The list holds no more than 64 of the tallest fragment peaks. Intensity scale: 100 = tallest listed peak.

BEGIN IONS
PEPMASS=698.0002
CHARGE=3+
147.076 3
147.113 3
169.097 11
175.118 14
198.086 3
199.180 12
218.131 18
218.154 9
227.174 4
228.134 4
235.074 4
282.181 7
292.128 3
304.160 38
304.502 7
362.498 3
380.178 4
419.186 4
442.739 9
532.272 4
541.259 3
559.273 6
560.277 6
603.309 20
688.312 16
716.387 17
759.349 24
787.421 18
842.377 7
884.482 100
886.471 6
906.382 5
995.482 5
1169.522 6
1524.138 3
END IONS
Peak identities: y1 at 175.118 | y2 at 304.160 | y3 at 419.186 | y4 at 532.272 | y5 at 603.309 | y6 at 716.387 | y7 at 787.421 | y8 at 884.482 | y8++ at 442.739 | b5 at 559.273 | b6 at 688.312 | b7 at 759.349 | b7++ at 380.178 | b8 at 906.382 | b5-H2O at 541.259 | int. PA at 169.097 | int. M[Oxidation]S at 235.074 | int. PAL at 282.181
Rank 1: KTDDVEAM[Oxidation]SSQPALALDER
Posterior probability: 0.99
Modified residues: oxidation on M8
Theoretical neutral mass: 2090.9790 Da
Mass error: -0.1 ppm
Bond coverage: 12 of 18
Protein's organism: Homo sapiens
Neutral mass: 2090.979 Da
Order taken from the database: K1-V5, S9-Q11

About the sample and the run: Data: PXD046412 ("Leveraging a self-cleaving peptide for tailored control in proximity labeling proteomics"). In terms of species, the sample is from Homo sapiens. The study tests a T2A self-cleaving peptide and a non-cleavable mutant as matched controls for TurboID proximity labeling, so that the protein of interest is present in both experimental and control setups. It is applied to find interactors of the glucocorticoid receptor and the SARS-CoV-2 nucleocapsid and NSP7 proteins in doxycycline-inducible human cells. Proteolysis was carried out with trypsin. Source instrument: Q Exactive HF. The software merged each recognised isotope cluster into one peak at charge 1.